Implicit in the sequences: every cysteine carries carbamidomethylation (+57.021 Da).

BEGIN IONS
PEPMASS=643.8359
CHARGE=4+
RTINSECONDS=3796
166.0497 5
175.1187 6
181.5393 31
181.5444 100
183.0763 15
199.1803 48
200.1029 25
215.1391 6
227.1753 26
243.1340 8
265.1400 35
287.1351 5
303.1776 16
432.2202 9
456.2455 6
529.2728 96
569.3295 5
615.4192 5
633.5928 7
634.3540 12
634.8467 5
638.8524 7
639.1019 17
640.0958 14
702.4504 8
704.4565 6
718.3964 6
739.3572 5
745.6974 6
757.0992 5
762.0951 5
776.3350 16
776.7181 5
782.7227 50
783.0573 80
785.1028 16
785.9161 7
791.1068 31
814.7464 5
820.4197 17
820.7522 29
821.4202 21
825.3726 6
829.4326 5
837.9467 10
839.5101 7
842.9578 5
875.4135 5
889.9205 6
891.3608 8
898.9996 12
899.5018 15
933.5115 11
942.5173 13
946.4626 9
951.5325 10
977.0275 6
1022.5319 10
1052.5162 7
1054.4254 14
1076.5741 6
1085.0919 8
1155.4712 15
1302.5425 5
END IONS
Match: ILLENVLKPLHFTYN[+0.9840]SCPEGAR, probability 0.99
Chemical formula: C116H182N30O34S | Theoretical neutral mass: 2571.3155 Da | Error: -0.4 ppm | Explained intensity: 55% | Bonds covered: 14 of 21 | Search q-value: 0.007 | Order not shown by the fragments: L3-E4, N5-K8, P9-H11, G20-A21
Marked peaks:
529.2728: y5
783.0573: y20(3+) isotope
782.7227: y20(3+)
199.1803: a2
265.1400: y5(2+)
820.7522: y21(3+) isotope
227.1753: b2
820.4197: y21(3+)
776.3350: y7
303.1776: y3
1155.4712: y10
899.5018: b15(2+) isotope
1054.4254: y9
942.5173: b16(2+)
898.9996: b15(2+)
933.5115: b16-H2O(2+)
1022.5319: b17(2+)
432.2202: y4
891.3608: y8
243.1340: internal LE
1052.5162: y18(2+)
825.3726: y14(2+)
175.1187: y1
456.2455: internal LENV
215.1391: internal LE-CO
1302.5425: y11

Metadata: Species: Homo sapiens. Experimental condition: strain: HCT116; material: cells; genotype: RPN11 biotin-TEV tagged knock-in; treatment: in situ SDA UV crosslinking. Cleaved with trypsin. MS/MS acquired on Orbitrap Eclipse.